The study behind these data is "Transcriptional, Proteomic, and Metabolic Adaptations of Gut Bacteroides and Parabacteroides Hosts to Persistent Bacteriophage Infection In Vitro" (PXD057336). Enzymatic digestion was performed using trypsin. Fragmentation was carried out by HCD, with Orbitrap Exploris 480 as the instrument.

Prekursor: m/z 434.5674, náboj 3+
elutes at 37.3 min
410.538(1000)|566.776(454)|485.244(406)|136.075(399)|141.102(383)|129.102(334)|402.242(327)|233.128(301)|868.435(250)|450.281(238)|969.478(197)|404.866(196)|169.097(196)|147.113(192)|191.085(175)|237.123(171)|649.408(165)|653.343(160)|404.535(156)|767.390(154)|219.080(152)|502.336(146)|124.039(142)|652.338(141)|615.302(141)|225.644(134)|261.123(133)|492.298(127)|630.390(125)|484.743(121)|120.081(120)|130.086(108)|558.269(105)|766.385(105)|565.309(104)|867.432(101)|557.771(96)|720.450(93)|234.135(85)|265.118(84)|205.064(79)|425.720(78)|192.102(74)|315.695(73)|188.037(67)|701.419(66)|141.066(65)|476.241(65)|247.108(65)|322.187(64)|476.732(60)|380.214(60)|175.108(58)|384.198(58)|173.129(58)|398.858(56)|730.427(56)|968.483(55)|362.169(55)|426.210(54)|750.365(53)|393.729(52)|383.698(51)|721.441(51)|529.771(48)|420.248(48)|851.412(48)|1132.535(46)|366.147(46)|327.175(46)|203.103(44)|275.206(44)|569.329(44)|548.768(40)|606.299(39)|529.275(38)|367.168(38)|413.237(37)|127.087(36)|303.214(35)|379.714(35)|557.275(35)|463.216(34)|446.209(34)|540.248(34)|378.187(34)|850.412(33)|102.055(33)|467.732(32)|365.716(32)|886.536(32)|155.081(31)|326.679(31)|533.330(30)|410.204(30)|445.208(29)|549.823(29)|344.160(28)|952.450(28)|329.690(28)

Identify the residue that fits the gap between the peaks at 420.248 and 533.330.
Taking the difference yields 113.082, in agreement with leucine or isoleucine (L/I), residue mass 113.084.

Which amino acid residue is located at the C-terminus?
Lysine, i.e. K.

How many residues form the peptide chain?
Residue count: 13.

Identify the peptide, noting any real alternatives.
GM[Oxidation]NPGKAPLSVSK
Reliability: confident, 99%

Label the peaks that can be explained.
129.102 [y1-H2O]; 130.086 [y1-NH3]; 141.066 [b2-CH4SO]; 147.113 [y1]; 205.064 [b2]; 315.695 [y6^2]; 413.237 [prec-CH4SO^3]; 420.248 [y4]; 476.241 [b10-H2O^2]; 476.732 [b10-NH3^2]; 485.244 [b10^2]; 492.298 [y10^2]; 533.330 [y5]; 701.419 [y7]; 886.536 [y9]; 952.450 [b10-NH3]; 969.478 [b10]
Apparently also in the isolation window: APYTTNSDFRK (3+), giving 169.097 [b2]; 303.214 [y2]; 450.281 [y3]; 565.309 [y4]; 652.338 [y5]; 766.385 [y6]; 867.432 [y7]; 968.483 [y8]